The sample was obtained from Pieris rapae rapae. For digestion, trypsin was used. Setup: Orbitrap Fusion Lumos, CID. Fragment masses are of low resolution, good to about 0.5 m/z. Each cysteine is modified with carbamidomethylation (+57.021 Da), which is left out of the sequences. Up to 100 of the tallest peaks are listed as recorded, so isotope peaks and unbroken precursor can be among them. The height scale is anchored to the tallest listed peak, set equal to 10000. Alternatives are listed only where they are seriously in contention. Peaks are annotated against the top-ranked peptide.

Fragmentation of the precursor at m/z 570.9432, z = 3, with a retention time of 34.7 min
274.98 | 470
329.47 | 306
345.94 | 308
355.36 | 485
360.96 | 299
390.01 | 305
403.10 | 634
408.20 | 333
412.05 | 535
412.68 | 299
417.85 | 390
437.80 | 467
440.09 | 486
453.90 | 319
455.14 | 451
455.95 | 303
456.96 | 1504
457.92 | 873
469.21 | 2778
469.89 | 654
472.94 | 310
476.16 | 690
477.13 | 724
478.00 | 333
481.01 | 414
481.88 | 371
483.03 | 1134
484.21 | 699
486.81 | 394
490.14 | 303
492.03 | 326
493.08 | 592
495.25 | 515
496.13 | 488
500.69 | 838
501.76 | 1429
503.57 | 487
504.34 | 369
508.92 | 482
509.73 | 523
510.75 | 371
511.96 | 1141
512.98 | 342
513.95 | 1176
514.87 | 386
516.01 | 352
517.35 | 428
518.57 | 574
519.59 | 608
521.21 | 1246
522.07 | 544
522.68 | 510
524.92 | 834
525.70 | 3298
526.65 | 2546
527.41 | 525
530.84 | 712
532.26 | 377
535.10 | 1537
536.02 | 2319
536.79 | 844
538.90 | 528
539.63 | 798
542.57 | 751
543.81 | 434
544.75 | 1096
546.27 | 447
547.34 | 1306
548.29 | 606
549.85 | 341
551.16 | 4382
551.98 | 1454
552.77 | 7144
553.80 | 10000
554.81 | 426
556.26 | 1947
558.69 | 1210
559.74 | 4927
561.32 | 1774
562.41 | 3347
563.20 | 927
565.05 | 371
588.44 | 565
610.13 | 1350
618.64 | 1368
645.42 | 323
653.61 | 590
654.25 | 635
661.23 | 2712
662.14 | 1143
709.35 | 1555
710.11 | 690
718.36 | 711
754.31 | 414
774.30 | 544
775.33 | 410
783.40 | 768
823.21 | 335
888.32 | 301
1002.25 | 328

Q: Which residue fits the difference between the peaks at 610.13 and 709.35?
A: Observed difference: 99.22. Matching residue: valine (V). Residue mass: 99.07.

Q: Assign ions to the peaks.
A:
mz,ion
476.16,y4+
547.34,y5+ +A
661.23,y6+ +N
888.32,y8+ +NL
501.76,y9++ +N
551.16,y10++ +V
610.13,b5+
709.35,b6+ +V
469.21,b8++ +NN
525.70,b9++ +L
618.64,b11++ +NA
548.29,y5+ iso1
662.14,y6+ iso1

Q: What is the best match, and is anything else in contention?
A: HHATYVNNLNAAEEK
Probability correct: 0.99
Lower-ranked matches: none close